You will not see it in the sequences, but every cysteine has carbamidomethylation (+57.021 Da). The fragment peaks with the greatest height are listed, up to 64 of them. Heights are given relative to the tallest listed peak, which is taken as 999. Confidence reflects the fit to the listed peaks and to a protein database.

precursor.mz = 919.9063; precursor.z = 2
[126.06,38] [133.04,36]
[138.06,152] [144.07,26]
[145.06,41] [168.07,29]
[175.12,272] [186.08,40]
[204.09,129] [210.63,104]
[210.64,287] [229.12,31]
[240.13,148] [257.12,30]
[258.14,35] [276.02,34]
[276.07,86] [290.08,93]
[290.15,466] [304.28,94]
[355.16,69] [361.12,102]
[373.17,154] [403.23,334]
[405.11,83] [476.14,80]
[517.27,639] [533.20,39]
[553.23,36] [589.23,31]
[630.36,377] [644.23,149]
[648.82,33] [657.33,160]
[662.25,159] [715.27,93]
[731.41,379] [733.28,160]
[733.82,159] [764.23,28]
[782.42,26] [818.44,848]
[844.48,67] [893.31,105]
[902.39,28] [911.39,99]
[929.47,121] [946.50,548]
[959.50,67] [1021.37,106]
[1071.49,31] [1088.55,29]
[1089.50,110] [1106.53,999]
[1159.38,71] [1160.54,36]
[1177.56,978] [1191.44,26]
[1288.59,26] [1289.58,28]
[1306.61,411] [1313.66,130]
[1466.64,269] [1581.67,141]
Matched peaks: 175.12 (y1 +R) | 290.15 (y2 +D) | 403.23 (y3 +I) | 517.27 (y4 +N) | 630.36 (y5 +L) | 731.41 (y6 +T) | 818.44 (y7 +S) | 946.50 (y8 +Q) | 1106.53 (y9 +C) | 1177.56 (y10 +A) | 1306.61 (y11 +E) | 1466.64 (y12 +C) | 733.82 (y12^2) | 1581.67 (y13 +D) | 145.06 (b2 +GS) | 258.14 (b3 +L) | 373.17 (b4 +D) | 533.20 (b5 +C) | 662.25 (b6 +E) | 733.28 (b7 +A) | 893.31 (b8 +C) | 1021.37 (b9 +Q) | 929.47 (y8-NH3) | 1089.50 (y9-NH3) | 1160.54 (y10-NH3) | 1288.59 (y11-H2O) | 1289.58 (y11-NH3) | 240.13 (b3-H2O) | 355.16 (b4-H2O) | 644.23 (b6-H2O) | 715.27 (b7-H2O) | 1191.44 (b11-H2O) | 911.39 (precursor-NH3^2) | 229.12 (LD internal) | 276.07 (DC internal) | 290.08 (CE internal) | 361.12 (CEA internal) | 405.11 (DCE internal) | 476.14 (DCEA internal) | 133.04 (imm(C(cam)))
Best candidate: GSLDCEACQSTLNIDR - 0.99
Modified residues: only the fixed ones; Elemental formula: C71H119N23O30S2; Error: +2.5 ppm; Intensity explained: 84%; Bond coverage: 14 of 15; Precursor neutral mass: 1837.798 Da; Residues whose order the peaks leave open: G1-S2

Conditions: Sampled organism(s): Homo sapiens. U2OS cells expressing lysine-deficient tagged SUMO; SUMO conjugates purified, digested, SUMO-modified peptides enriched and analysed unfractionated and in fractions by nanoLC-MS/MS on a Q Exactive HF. Sample conditions: strain: U2OS; material: cells; method: Q Exactive HF; fraction: F1. The protease used was trypsin. How were the ions fragmented? By HCD.